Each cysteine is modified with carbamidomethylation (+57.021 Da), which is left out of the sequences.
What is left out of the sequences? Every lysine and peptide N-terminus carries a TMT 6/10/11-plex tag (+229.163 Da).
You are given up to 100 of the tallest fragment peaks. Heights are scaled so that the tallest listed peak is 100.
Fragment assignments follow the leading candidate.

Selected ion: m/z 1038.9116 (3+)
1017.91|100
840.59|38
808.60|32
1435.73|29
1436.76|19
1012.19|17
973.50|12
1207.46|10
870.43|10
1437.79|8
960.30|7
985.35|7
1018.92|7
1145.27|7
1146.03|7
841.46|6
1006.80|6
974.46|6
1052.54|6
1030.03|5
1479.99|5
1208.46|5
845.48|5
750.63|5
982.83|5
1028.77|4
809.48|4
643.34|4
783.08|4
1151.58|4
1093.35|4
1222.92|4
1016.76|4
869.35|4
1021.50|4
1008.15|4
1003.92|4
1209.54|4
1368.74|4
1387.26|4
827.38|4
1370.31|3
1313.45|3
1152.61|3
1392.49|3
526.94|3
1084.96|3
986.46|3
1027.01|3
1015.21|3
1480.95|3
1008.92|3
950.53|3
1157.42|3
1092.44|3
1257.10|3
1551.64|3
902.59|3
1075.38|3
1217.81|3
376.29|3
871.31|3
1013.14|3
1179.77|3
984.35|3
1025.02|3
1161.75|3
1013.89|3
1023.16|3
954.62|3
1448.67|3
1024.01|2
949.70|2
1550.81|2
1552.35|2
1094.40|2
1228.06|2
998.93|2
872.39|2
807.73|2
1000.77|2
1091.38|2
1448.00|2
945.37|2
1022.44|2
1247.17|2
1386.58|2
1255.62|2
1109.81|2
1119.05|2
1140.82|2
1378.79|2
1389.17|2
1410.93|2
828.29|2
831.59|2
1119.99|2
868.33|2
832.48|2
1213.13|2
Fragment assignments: 376.29 y1, 1378.79 y9, 1435.73 y10, 1550.81 y11, 1207.46 b9, 840.59 b11^2, 973.50 b14-NH3^2 or b14-H2O^2, 1208.46 b9 isotope, 1436.76 y10 isotope
Leading candidate: IGNNFM(ox)DGLKDGIILCEFINK (confidence 99%)
Molecular formula: C131[13C]12H231N30[15N]3O39S2
Calculated mass: 3113.6862 Da
Error: +8.6 ppm
Bond coverage: 5 of 20
Order not fixed by the main ion series: I1-L9, I13-N20

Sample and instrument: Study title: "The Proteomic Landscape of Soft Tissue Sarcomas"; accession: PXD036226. Sample: Homo sapiens. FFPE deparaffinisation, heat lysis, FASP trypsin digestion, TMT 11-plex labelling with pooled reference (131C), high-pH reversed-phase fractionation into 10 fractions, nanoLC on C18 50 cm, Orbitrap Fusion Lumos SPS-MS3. The proteins were cleaved with trypsin. MS2 spectra: CID, acquired on Orbitrap Fusion Lumos. Fragment m/z values are accurate only to about 0.5.